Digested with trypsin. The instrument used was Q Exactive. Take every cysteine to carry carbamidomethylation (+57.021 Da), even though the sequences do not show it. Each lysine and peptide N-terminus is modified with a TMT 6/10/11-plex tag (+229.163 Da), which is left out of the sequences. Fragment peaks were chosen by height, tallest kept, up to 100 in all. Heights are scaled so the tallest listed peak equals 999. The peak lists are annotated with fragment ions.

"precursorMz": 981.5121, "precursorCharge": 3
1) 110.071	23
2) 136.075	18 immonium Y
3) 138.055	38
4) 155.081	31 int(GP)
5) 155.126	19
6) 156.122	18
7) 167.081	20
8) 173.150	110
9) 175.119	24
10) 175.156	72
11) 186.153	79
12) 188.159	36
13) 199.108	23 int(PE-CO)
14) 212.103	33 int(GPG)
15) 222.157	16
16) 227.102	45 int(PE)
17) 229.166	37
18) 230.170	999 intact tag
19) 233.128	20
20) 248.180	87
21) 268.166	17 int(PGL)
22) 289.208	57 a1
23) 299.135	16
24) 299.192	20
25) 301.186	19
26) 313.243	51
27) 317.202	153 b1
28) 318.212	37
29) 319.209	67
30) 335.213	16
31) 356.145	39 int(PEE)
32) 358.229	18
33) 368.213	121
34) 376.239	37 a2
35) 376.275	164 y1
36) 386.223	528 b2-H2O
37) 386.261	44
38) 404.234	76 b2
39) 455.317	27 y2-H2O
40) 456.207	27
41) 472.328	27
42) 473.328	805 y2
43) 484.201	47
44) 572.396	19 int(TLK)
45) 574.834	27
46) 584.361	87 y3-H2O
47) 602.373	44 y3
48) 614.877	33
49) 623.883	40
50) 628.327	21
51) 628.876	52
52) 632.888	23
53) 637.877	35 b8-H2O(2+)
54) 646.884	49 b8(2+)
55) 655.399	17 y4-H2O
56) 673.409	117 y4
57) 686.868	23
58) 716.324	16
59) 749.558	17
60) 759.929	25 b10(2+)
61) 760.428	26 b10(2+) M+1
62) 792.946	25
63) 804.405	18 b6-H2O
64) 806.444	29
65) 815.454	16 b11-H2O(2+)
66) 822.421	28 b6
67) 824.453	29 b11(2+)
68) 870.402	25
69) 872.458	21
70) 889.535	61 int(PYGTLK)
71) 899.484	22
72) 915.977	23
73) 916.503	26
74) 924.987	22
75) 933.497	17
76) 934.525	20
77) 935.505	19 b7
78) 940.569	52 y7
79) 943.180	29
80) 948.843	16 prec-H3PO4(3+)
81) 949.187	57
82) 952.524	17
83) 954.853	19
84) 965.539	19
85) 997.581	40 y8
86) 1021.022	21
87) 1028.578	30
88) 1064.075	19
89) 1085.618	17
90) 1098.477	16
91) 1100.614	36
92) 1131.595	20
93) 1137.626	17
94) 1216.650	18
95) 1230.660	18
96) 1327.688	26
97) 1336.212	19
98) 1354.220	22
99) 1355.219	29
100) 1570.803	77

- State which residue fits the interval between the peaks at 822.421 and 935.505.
  Gap 113.084: leucine or isoleucine (L/I), residue mass 113.084.

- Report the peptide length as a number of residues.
  The peptide has 21 residues.

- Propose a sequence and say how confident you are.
  * SSPYGTLKPEEMS(+79.97)GPGLAEPK | 95%

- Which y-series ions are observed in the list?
  y1, y2, y3, y4, y7 and y8.

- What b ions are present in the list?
  b1, b2, b6, b7, b8, b10 and b11.

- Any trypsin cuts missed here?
  No missed cleavages.

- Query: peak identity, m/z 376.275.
  m/z 376.275 corresponds to y1, i.e. the last residue (K), charge 1+.